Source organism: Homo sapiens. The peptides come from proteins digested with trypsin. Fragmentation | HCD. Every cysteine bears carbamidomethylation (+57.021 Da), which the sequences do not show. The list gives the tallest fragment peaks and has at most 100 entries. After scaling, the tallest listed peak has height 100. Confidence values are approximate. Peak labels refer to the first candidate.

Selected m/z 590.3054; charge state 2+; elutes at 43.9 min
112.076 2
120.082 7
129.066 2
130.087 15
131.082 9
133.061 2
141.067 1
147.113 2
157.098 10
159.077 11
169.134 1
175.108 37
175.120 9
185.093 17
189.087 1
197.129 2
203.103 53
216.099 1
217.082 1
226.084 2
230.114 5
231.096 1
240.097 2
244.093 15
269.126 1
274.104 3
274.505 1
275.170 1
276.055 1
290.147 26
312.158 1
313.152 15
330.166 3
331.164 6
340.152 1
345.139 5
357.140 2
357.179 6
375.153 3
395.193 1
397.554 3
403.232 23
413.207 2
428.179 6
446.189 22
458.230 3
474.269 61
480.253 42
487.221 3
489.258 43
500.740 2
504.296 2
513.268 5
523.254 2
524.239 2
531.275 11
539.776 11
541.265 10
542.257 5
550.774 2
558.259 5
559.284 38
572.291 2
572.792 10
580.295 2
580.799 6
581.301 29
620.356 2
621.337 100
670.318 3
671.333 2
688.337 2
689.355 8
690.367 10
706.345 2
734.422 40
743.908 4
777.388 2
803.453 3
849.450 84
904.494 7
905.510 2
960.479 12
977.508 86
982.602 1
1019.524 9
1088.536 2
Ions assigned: 175.120 y_1 +R; 290.147 y_2 +N(+0.98); 403.232 y_3 +I; 474.269 y_4 +A; 621.337 y_5 +F; 734.422 y_6 +L; 849.450 y_7 +D; 977.508 y_8 +Q; 489.258 y_8^2+; 203.103 b_2 +TT; 331.164 b_3 +Q; 446.189 b_4 +D; 706.345 b_6 +LF; 777.388 b_7 +A; 960.479 y_8-NH3; 480.253 y_8-H2O^2+; 185.093 b_2-H2O; 313.152 b_3-H2O; 428.179 b_4-H2O; 541.265 b_5-H2O; 688.337 b_6-H2O; 175.108 a_2; 581.301 parent-H2O^2+; 216.099 int. QD-CO; 230.114 int. TQ; 244.093 int. QD; 345.139 int. TQD; 357.179 int. QDL; 120.082 imm. F
Matches:
#1 TTQDLFAIN(+0.98)R (0.99)
Molecular formula: C51H82N14O18 | Precursor error: +2.6 ppm | Matched intensity: 75% | Protein's organism: Homo sapiens | Order not fixed by the main ion series: none